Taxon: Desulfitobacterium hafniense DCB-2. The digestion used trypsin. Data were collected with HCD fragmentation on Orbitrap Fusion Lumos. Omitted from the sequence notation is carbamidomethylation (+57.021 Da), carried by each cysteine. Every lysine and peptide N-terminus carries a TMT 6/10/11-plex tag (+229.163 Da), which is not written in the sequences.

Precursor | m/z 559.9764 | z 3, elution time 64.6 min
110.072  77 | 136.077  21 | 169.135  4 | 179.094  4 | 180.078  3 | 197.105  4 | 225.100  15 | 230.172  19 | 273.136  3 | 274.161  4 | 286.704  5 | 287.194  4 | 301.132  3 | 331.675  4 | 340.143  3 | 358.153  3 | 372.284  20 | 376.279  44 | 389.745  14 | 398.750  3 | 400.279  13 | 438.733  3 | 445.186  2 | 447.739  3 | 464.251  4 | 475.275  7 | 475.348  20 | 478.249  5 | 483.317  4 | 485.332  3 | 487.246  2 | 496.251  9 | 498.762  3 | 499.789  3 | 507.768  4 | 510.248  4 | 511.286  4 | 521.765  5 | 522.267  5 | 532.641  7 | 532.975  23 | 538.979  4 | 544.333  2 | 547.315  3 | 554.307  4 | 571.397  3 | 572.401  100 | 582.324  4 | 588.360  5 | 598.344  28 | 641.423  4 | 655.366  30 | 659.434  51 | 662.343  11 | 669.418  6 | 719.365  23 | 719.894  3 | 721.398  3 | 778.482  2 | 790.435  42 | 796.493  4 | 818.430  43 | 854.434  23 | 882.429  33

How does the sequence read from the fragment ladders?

The precursor sits at m/z 559.9764 with charge 3+, so the neutral mass is 1676.907 Da.

Beginning at water plus a proton (19.018), read the y ions from the C-terminus:
y1 376.279: +357.261 = K(+229.16)
y2 475.348: +99.069 = V
y3 572.401: +97.053 = P
y4 659.434: +87.033 = S
y5 796.493: +137.059 = H
End of the y ladder to MH+: 881.42 = a stretch of undetermined residues

The b-ion series, read from the N-terminus, with a start of 1.007 (one proton):
b1 287.194: +286.187 = G with the terminal +229.16
b2 400.279: +113.085 = L/I
b3 547.315: +147.036 = M(+15.99)
b4 662.343: +115.028 = D
b5 719.365: +57.022 = G
b6 882.429: +163.064 = Y

GIM[+15.9949]DGYHSPVK, calculated mass 1676.896 Da, is the peptide that was matched. Telling L from I takes more than these masses.

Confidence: 0.99
Fragment assignments: [(110.072, "immonium H"), (136.077, "immonium Y"), (197.105, "HS-CO internal"), (225.100, "HS internal"), (230.172, "cleaved tag"), (273.136, "YH-CO internal"), (286.704, "y3++"), (287.194, "b1"), (301.132, "YH internal"), (358.153, "GYH internal"), (372.284, "a2"), (376.279, "y1"), (389.745, "y5-H2O++"), (398.750, "y5++"), (400.279, "b2"), (445.186, "GYHS internal"), (475.348, "y2"), (483.317, "b3-CH4SO"), (499.789, "y7-H2O++"), (510.248, "b7++"), (547.315, "b3"), (554.307, "precursor-NH3+++"), (572.401, "y3"), (598.344, "b4-CH4SO"), (641.423, "y4-H2O"), (655.366, "b5-CH4SO"), (659.434, "y4"), (662.343, "b4"), (719.365, "b5"), (778.482, "y5-H2O"), (796.493, "y5"), (818.430, "b6-CH4SO"), (854.434, "a6"), (882.429, "b6")]